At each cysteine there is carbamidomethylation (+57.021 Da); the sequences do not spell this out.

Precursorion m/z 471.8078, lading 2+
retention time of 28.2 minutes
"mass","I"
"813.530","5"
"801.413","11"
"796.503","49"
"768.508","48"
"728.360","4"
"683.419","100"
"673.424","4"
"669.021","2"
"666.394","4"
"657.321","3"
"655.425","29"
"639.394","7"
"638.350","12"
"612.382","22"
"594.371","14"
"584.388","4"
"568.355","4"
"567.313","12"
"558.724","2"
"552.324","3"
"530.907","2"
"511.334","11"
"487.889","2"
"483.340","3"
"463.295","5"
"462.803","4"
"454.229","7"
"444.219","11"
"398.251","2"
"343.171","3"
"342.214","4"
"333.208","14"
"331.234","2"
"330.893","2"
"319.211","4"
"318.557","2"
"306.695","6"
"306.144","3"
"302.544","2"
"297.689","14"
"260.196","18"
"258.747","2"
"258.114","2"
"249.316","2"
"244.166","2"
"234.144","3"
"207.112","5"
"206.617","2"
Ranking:
1) RLGAITAIK - 0.95
Formula: C42H79N13O11 | Mass error: -1.2 ppm | Share of listed intensity explained: 74% | Backbone bonds with an ion: 6 of 8 | From protein: Uncharacterized protein (CTHT_0041650, G0SAB2) | Species: Chaetomium thermophilum
Ions assigned:
260.196: y2
297.689: b6-H2O^2
306.695: b6^2
331.234: y3
333.208: b7-H2O^2
342.214: b7^2
398.251: b4
462.803: p-H2O^2
463.295: p-NH3^2
483.340: a5
511.334: b5
584.388: a6
594.371: b6-H2O
612.382: b6
655.425: a7
666.394: b7-NH3
673.424: y7
683.419: b7
768.508: a8
796.503: b8
Apparently also in the isolation window: AAYAIGYSK/2 at m/z 472.25, with y2 234.144, b3 306.144, y4 454.229, y5 567.313, y6 638.350, y7 801.413

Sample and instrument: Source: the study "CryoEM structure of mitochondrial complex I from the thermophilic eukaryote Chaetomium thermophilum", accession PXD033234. organism=Thermochaetoides thermophila. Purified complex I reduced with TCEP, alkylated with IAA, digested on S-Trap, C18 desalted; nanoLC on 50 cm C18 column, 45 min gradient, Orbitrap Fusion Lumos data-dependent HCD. Conditions of this sample: material: purified mitochondrial complex I. The protein sample was treated with trypsin for digestion. Fragmentation by HCD; spectra measured on Orbitrap Fusion Lumos.